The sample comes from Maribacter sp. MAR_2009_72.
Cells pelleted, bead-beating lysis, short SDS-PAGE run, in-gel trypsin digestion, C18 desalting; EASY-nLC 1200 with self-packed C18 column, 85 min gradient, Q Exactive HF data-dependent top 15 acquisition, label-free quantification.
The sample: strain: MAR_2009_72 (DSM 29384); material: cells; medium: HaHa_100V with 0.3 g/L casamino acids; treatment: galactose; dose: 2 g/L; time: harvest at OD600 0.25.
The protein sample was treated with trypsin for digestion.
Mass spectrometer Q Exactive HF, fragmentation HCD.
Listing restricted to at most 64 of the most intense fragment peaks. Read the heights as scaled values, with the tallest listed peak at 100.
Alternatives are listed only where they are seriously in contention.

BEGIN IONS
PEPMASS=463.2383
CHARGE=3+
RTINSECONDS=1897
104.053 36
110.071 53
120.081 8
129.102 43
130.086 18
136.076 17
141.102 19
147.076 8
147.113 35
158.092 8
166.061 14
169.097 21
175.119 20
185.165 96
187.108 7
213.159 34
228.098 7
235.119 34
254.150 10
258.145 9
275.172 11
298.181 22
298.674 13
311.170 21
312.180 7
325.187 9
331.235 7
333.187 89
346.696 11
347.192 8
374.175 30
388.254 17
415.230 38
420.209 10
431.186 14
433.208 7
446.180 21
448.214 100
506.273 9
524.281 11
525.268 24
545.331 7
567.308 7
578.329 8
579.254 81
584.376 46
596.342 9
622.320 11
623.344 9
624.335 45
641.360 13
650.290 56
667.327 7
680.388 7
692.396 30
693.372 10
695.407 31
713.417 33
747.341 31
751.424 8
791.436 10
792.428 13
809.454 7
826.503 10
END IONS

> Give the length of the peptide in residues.
13 residues.

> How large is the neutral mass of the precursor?
1386.693 Da, i.e. (m/z − 1.00728) × 3.

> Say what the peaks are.
- y1, 175.119
- y3, 333.187
- y4, 448.214
- y5, 579.254
- y6, 650.290
- y7, 747.341
- y7 2+, 374.175
- b6, 641.360
- b8, 809.454
- y4-NH3, 431.186
- b5-H2O, 524.281
- b5-NH3, 525.268
- b6-H2O, 623.344
- b6-NH3, 624.335
- b6-H2O 2+, 312.180
- b8-H2O, 791.436
- b8-NH3, 792.428
- a2, 158.092
- int PA-CO, 141.102
- int PA, 169.097
- imm. M, 104.053

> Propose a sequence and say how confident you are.
QGIKDVPAMN(deam)GTR
Reliability: confident

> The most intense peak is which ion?
The peak at m/z 448.214 comes from y4, that is, the last 4 residues (NGTR), charge 1+.

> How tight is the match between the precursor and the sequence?
That is an error of +0.4 ppm, since the calculated m/z is 463.2381.